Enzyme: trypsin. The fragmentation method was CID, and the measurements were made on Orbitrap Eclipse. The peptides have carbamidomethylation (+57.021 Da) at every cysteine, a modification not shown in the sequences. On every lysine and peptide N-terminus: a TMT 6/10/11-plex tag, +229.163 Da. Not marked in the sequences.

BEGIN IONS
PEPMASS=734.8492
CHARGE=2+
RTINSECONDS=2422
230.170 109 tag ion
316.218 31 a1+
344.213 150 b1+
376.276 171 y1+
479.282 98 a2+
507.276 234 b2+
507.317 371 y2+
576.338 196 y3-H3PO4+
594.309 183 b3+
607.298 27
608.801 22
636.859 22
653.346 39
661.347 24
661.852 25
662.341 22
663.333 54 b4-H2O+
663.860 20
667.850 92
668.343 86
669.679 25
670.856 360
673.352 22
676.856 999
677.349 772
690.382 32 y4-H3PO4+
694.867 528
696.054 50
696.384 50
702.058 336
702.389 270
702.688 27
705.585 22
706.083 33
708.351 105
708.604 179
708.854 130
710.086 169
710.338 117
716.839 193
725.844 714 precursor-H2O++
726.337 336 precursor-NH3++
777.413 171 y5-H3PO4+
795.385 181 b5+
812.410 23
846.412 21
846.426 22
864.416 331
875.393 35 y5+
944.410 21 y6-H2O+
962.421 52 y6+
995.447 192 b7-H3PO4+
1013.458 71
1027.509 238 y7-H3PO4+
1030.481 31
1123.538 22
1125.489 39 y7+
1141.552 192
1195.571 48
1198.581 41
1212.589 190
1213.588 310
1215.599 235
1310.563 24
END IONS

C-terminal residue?
Lysine (K).

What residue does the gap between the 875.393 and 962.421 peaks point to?
The residue mass of serine (S) is 87.032, which matches the gap of 87.028.

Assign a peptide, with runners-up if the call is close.
NYSSNS[+79.9663]MK
Assignment confidence: secure

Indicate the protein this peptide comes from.
Uncharacterized protein (PF3D7_1243400, Q8I4Z6), residues 138 to 145.